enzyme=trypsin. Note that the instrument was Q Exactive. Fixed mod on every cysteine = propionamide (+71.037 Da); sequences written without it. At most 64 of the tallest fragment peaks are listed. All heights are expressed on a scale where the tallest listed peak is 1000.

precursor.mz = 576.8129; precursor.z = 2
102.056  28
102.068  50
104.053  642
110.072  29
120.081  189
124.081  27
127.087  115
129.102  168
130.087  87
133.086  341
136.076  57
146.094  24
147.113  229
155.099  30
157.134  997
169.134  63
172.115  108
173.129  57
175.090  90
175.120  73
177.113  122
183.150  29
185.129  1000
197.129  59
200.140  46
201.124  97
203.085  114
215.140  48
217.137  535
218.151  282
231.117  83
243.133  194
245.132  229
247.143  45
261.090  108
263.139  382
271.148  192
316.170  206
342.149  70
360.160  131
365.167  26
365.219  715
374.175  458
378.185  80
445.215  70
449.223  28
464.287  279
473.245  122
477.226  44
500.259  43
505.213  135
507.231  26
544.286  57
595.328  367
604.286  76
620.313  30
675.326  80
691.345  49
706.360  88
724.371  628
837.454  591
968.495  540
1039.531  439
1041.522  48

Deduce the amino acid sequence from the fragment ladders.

A precursor at m/z 576.8129 with charge 2+ means a neutral mass of 1151.611 Da.

From a start of water plus a proton (19.018), the y ions read from the C-terminal end:
y1 147.113: +128.095 = K
y2 218.151: +71.038 = A
y3 365.219: +147.068 = F
y4 464.287: +99.068 = V
y5 595.328: +131.041 = M
y6 724.371: +129.043 = E
y7 837.454: +113.083 = L/I
y8 968.495: +131.041 = M
y9 1039.531: +71.036 = A
From the last y ion to the intact peptide (MH+): 113.09 = L/I

b series, N-terminal residue first, counted from a proton (1.007):
b2 185.129: +184.122 = a gap (could be A + L/I, in either order)
b3 316.170: +131.041 = M

The matched peptide is IAMLEMVFAK, calculated mass 1151.608 Da. Telling L from I takes more than these masses.

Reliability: 99%
What each peak is:
mz,ion
185.129,b2
157.134,a2
365.219,y3
104.053,immonium M
724.371,y6
837.454,y7
968.495,y8
217.137,internal ML-CO
374.175,internal MLE
1039.531,y9
595.328,y5
218.151,y2
464.287,y4
147.113,y1
245.132,internal ML
316.170,b3
243.133,internal LE
120.081,immonium F
129.102,y1-H2O
505.213,internal MLEM
360.160,internal EMV
473.245,internal LEMV
203.085,internal AM
261.090,internal EM
201.124,y2-NH3
175.090,internal AM-CO
706.360,y6-H2O
130.087,y1-NH3
231.117,internal MV
378.185,internal MVF
445.215,internal AMLE
342.149,internal EMV-H2O
215.140,internal LE-CO
200.140,y2-H2O
247.143,internal VF
449.223,internal MVFA
102.056,immonium E
507.231,internal EMVF